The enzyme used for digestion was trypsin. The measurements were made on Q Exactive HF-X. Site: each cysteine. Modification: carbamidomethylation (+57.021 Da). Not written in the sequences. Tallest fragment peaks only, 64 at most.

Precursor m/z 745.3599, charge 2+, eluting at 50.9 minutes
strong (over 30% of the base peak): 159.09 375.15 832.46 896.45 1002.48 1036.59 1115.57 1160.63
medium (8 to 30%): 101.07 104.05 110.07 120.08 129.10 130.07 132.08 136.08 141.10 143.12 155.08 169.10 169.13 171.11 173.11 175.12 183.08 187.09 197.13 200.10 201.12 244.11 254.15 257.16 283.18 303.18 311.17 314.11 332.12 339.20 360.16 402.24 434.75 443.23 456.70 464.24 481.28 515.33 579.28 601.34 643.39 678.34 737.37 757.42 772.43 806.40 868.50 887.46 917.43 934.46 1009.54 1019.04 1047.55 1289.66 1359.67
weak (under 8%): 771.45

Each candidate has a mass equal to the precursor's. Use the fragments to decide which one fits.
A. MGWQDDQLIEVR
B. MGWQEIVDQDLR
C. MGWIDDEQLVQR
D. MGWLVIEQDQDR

Choice C (MGWIDDEQLVQR). Count of matched b and y ions: 3 for A, 3 for B, 10 for C and 4 for D.

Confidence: very strong, 99%
Peak annotations:
101.07 → immonium Q
104.05 → immonium M
159.09 → immonium W
175.12 → y1
303.18 → y2
375.15 → b3
402.24 → y3
515.33 → y4
643.39 → y5
772.43 → y6
887.46 → y7
1002.48 → y8
1115.57 → y9